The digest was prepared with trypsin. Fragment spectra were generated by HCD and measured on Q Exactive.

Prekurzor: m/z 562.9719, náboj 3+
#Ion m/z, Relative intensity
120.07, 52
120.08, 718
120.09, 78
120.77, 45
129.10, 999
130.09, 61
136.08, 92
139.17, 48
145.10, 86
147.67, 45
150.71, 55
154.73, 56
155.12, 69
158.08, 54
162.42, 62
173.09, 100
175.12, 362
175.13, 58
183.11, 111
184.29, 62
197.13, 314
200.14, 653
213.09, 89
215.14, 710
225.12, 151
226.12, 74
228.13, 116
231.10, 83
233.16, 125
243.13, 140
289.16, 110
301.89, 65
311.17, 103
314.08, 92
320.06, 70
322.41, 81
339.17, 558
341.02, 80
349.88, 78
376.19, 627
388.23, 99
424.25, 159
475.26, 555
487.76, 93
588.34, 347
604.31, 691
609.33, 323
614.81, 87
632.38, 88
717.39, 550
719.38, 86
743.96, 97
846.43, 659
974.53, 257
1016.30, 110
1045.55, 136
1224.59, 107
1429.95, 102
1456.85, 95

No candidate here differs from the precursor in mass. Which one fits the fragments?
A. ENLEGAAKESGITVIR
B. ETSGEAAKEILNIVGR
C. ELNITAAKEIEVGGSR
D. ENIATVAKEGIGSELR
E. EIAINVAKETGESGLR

Candidate C. Count the b and y ions that match: 1 for A, 2 for B, 11 for C, 1 for D and 2 for E.

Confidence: confident, 99%
Peak assignments: 215.14 [a2+], 604.31 [y6+], 846.43 [y8+], 200.14 [internal AK], 376.19 [y4+], 339.17 [b3-H2O+], 475.26 [y5+], 717.39 [y7+], 175.12 [y1+], 609.33 [y12++], 974.53 [y9+], 225.12 [b2-H2O+], 243.13 [b2+], 1045.55 [y10+], 228.13 [internal LN], 173.09 [internal TA], 487.76 [y9++], 145.10 [internal TA-CO]